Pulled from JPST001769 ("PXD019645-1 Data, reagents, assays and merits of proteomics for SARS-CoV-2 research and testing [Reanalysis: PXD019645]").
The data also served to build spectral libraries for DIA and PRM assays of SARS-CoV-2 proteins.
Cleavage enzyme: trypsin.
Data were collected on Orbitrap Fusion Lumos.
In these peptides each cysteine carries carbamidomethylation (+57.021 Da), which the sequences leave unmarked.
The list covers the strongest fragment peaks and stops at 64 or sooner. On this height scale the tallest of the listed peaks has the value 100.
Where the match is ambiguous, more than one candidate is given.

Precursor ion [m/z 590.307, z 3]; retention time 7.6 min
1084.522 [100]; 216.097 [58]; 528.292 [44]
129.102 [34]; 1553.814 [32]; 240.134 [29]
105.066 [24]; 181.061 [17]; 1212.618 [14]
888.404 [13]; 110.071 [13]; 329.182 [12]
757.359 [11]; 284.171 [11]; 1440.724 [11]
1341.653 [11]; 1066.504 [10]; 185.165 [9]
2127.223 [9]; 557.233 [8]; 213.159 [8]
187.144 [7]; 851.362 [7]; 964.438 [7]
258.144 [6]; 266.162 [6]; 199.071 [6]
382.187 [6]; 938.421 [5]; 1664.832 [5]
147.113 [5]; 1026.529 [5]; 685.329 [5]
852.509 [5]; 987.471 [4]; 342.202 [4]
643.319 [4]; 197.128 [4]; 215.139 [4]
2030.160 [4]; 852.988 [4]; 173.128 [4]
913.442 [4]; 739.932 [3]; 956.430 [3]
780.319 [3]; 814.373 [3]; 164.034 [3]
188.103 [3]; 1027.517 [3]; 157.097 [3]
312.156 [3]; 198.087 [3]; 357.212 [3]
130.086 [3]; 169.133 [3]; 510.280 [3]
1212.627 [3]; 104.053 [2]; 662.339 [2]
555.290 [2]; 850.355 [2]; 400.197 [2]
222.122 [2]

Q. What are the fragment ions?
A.
y1 +K	147.11
y2 +H	284.17
y4 +PF	528.29
y5 +D	643.32
y6 +N	757.36
y7 +M	888.40
y8 +V	987.47
y9 +P	1084.52
y10 +K	1212.62
y11 +E	1341.65
y12 +V	1440.72
y13 +L	1553.81
b2 +SQ	216.10
b3 +L	329.18
y1-18	129.10
y1-17	130.09
y2-18	266.16
y4-18	510.28
y9-18	1066.50
y14-17	1664.83
b2-18	198.09
b2-17	199.07
b3-17	312.16
b10-17(2+)	555.29
a2	188.10
internal-PV-28	169.13
internal-LV-28	185.17
internal-PV	197.13
internal-LV	213.16
internal-EK-18	240.13
internal-EK	258.14
internal-LVE	342.20
internal-VEK	357.21
internal-PFH	382.19
immonium M	104.05
immonium H	110.07

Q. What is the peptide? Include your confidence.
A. SQLVEKPVMNDPFHK
Posterior probability: 99%